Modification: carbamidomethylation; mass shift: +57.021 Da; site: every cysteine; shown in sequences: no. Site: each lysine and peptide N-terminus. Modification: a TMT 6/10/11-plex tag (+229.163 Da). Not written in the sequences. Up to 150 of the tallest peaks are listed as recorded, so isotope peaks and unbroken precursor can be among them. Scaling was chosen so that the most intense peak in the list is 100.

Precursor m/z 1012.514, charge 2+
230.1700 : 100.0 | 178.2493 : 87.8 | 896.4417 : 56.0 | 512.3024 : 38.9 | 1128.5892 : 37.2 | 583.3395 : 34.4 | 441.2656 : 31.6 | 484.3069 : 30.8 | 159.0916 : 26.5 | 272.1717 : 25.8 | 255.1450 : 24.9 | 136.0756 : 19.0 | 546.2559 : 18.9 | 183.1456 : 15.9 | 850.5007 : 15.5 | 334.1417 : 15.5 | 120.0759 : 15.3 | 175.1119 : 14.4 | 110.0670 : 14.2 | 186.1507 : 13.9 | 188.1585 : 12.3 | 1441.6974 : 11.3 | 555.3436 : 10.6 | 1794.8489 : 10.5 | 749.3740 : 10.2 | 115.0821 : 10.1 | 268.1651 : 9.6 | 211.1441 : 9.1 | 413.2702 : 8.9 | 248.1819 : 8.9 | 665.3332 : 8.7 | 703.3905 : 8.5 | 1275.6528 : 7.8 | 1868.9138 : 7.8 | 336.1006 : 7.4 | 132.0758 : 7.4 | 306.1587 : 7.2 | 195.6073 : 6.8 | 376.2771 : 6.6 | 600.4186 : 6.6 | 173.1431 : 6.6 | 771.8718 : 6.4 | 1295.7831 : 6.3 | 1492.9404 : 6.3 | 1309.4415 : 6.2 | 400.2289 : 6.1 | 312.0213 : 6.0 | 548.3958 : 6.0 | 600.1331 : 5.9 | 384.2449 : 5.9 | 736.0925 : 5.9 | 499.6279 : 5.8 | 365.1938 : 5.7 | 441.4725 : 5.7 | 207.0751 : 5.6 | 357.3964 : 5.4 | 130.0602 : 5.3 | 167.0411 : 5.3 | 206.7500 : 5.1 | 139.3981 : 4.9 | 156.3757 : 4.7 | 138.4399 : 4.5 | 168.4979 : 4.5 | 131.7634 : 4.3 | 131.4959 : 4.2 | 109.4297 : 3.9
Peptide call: PGGAAPLGYDFWYQPR
Probability correct: 0.99
Also possible: none
Modifications: only the fixed ones
Calculated mass: 2023.0155 Da
Intensity explained: 55%
Protein: Methanethiol oxidase (SELENBP1, Q13228)
Taxon: Homo sapiens
Measured neutral mass: 2023.013 Da
Order not fixed by the main ion series: P1-G2, P6-G8, Y9-D10, W12-Y13, P15-R16
Ion assignments: 136.08 -> Y immonium, 159.09 -> W immonium, 230.17 -> cleaved tag, 255.15 -> y2-NH3, 268.17 -> int(PLG), 272.17 -> y2, 384.24 -> b2, 400.23 -> y3, 413.27 -> a3, 441.27 -> b3, 484.31 -> a4, 512.30 -> b4, 546.26 -> int(PLGYD), 555.34 -> a5, 583.34 -> b5, 749.37 -> y5, 850.50 -> b8, 896.44 -> y6, 1128.59 -> b10, 1275.65 -> b11, 1441.70 -> y11

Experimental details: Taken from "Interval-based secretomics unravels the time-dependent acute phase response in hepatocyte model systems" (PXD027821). The specimen is from Homo sapiens. Recorded for this sample: material: secretome (cell culture supernatant). Protease used: trypsin. Spectra from Q Exactive.